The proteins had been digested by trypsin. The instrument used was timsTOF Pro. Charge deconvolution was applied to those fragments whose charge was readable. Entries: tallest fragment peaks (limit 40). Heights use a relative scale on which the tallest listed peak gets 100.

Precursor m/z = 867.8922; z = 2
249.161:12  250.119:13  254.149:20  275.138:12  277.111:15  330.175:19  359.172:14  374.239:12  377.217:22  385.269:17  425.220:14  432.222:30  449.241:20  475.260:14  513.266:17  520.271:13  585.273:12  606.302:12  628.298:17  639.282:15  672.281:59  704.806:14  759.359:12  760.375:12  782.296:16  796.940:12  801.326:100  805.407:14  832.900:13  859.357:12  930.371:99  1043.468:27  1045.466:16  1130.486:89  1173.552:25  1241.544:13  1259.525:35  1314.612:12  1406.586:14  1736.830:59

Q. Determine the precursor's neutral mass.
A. 1733.770 Da, from (m/z − 1.00728) × 2.

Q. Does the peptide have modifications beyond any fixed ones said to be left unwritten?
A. Yes; carbamidomethylation on C11.

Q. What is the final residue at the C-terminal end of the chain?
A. It is lysine (K).

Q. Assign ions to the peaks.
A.
  672.28 y5+
  801.33 y6+ +E
  930.37 y7+ +E
  1043.47 y8+ +L
  1130.49 y9+ +S
  1259.53 y10+ +E
  1406.59 y11+ +F
  805.41 b8+
  254.15 b3-H2O+
  1045.47 b10-H2O+

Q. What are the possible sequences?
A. ATVGFESLEEC[+57.0215]YMAK - near certain